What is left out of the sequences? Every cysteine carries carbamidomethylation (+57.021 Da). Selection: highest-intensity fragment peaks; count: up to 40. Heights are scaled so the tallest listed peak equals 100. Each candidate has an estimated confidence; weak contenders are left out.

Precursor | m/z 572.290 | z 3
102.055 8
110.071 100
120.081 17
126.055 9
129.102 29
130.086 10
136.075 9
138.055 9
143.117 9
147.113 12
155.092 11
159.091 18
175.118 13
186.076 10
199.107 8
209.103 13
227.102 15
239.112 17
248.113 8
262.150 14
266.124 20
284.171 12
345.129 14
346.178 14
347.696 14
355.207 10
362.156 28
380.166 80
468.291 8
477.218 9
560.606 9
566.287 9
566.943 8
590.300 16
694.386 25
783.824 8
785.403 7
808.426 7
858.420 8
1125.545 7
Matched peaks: imm E (102.055), imm H (110.071), y1-H2O+ (129.102), y1-NH3+ (130.086), y1+ (147.113), PE-CO internal (199.107), AH internal (209.103), PE internal (227.102), b4++ (239.112), b2-H2O+ (248.113), b2+ (266.124), y2+ (284.171), b6++ (346.178), y6++ (347.696), y3+ (355.207), b3-H2O+ (362.156), b3+ (380.166), y4+ (468.291), b4+ (477.218), prec-H2O+++ (566.287), b5+ (590.300), y6+ (694.386), y7+ (808.426), y10+ (1125.545)
Candidate peptides: {"HQNPLTTDNPEIAHK": "99%"}
Calculated monoisotopic mass: 1713.8434 Da
Bonds covered: 11 of 14
Stretches of unproven order: H1-Q2, T7-D8, P10-E11

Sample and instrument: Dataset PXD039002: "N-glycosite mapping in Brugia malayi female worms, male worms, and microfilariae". The sample was prepared from Brugia malayi. Sample details: material: whole worms; time: adult male; treatment: PNGase F deglycosylation in 18O water; extract: total tryptic peptides (no enrichment). Protein digestion was performed with trypsin. The experiment used Q Exactive as its mass spectrometer.